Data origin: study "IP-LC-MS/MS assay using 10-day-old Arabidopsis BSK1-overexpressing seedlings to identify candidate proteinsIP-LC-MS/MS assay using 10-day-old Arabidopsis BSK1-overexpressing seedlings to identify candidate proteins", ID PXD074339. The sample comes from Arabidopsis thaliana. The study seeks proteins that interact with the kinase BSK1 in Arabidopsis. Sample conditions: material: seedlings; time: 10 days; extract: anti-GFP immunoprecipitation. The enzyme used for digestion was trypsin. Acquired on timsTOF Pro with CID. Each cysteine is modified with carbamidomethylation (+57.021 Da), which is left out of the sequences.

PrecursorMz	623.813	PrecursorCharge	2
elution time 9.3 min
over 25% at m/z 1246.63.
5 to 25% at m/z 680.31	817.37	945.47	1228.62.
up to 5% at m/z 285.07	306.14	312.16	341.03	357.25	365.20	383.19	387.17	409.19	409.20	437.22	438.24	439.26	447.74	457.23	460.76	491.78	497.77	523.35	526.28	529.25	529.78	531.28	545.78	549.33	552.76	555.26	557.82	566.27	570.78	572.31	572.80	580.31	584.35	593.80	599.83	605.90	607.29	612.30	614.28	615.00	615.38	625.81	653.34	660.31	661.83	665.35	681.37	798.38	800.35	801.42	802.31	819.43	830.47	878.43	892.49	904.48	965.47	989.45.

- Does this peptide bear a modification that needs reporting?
  Nope.

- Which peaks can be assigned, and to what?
  409.19: y6++, 437.22: y3, 529.78: y8++, 549.33: b5-H2O, 566.27: y4, 580.31: y9++, 680.31: y5, 681.37: b6, 800.35: y6-NH3, 817.37: y6, 945.47: y7, 1246.63: prec

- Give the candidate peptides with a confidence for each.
  STIKHNEFDR
Chance of being right: 0.99

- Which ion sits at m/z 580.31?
  The identity of the m/z 580.31 peak is y9++: the last 9 residues (TIKHNEFDR), charge 2+.

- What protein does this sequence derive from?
  Probable RNA helicase SDE3 (SDE3, Q8GYD9), residues 757 to 766; it is shared, with other genes numbering 2.

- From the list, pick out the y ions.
  y3, y4, y5, y6, y7, y8 and y9.

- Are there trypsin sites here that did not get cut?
  n = 1; after K4.